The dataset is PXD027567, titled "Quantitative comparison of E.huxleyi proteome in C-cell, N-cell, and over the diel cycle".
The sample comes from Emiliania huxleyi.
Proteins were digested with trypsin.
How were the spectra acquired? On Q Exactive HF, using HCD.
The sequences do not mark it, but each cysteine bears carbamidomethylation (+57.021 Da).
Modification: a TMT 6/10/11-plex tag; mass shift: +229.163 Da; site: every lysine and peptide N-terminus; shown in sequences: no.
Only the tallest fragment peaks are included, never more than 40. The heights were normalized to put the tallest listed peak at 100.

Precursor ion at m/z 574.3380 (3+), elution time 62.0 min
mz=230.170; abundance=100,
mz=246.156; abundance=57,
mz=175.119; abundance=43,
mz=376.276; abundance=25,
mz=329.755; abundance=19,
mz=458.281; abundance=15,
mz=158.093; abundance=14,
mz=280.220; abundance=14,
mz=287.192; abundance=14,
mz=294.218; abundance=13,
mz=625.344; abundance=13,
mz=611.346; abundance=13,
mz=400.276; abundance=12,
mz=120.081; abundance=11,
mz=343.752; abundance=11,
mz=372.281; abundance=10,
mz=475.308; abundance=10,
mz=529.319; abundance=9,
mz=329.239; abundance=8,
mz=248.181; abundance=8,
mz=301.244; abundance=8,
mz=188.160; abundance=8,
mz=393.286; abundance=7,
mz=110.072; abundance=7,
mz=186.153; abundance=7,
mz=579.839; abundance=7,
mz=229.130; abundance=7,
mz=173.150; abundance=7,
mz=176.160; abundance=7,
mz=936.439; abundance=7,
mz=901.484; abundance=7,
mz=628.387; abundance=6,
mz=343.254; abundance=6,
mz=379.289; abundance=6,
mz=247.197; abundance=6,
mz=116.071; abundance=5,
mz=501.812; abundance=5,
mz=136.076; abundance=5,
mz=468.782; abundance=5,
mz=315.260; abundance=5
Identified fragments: 175.119 y1 +R | 936.439 y8 | 294.218 b1^2 +K | 343.752 b2^2 +V | 393.286 b3^2 +V | 501.812 b5^2 +GC | 625.344 b7^2 +SC | 158.093 y1-NH3 | 230.170 intact tag
Plausible peptides:
1) KVVGCSCVVVR - 99%
Matched intensity: 39%
Cleavages seen: 6 of 10
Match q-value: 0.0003
Source protein: 40S ribosomal protein S12 (EHUX00137_LOCUS3954, R1CH68)
Position in protein: 114-124
Residues whose order the peaks leave open: G4-C5, S6-C7